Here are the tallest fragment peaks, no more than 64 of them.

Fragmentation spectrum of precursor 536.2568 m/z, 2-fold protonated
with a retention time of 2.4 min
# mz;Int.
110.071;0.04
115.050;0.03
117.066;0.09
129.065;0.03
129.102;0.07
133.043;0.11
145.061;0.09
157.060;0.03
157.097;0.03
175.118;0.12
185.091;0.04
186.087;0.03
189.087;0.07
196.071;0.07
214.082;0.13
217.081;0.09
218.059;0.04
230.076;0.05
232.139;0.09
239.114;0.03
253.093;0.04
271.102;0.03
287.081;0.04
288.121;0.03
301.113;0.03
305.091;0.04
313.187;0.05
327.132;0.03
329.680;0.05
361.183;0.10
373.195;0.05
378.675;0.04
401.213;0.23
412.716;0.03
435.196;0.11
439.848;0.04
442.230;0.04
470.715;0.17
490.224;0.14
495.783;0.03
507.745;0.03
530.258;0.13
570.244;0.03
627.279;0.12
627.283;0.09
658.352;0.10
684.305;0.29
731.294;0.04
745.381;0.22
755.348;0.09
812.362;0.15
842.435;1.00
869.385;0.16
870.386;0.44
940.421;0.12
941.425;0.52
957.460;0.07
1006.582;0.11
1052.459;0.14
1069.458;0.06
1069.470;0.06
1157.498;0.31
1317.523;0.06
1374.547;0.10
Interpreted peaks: 175.118 is y1 | 401.213 is y3 | 530.258 is y4 | 658.352 is y5 | 329.680 is y5++ | 745.381 is y6 | 373.195 is y6++ | 842.435 is y7 | 957.460 is y8 | 507.745 is y9++ | 115.050 is b2 | 230.076 is b3 | 327.132 is b4 | 412.716 is y7-H2O++ | 313.187 is internal PSK | 442.230 is internal PSKE
ID: GGDPSKEPER
Assignment confidence: 0.99
Theoretical neutral mass: 1070.4993 Da; Share of listed intensity explained: 32%; Measured neutral mass: 1070.499 Da; Residues whose order the peaks leave open: P8-E9

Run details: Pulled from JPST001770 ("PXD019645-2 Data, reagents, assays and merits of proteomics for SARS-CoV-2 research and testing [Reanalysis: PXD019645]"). The enzyme used for digestion was trypsin. What were the spectra measured on? Orbitrap Fusion Lumos.